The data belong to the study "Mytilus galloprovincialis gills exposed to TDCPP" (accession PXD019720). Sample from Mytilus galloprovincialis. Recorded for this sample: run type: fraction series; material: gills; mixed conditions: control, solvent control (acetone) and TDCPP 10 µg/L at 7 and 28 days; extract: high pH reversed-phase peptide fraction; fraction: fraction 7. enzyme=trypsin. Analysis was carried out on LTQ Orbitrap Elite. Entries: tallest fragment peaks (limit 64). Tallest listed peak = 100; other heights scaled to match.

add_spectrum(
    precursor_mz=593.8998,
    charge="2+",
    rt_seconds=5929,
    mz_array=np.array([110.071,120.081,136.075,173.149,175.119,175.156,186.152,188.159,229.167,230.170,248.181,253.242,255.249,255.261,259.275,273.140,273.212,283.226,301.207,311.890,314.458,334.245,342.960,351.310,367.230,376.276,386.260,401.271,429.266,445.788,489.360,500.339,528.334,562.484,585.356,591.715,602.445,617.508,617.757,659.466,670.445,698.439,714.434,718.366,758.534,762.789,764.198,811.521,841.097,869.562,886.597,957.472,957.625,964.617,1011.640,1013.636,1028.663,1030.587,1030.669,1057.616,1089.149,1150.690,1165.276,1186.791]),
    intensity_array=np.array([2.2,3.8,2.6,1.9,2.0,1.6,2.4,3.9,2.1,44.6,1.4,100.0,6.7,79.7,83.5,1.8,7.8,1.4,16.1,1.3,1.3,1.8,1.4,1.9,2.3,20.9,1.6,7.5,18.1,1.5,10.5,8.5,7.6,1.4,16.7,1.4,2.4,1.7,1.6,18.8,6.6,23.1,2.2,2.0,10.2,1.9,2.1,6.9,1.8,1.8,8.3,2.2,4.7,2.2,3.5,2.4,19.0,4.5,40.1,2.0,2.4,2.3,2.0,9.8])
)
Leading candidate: [TMT6plex]-AQVGLIK[TMT6plex], probability 99%
Modified residues: a TMT 6/10/11-plex tag on the N-terminus and a TMT 6/10/11-plex tag on K7; Chemical formula: C49[13C]8H101N11[15N]2O13; Calculated monoisotopic mass: 1185.7851 Da; Error: -0.0 ppm; Protein: Collagen, type VI, alpha (MGAL_10B046108, A0A8B6EL31); Residues: 283-289; Taxon: Mytilus galloprovincialis; Order not fixed by the main ion series: none
Peak labels: 230.170 whole tag, 698.439 b5, 376.276 y1, 659.466 y4, 429.266 b2, 585.356 b4, 301.207 b1, 489.360 y2, 758.534 y5, 1186.791 prec, 500.339 a3, 886.597 y6, 273.212 a1, 528.334 b3, 401.271 a2, 811.521 b6, 670.445 a5, 602.445 y3, 869.562 y6-NH3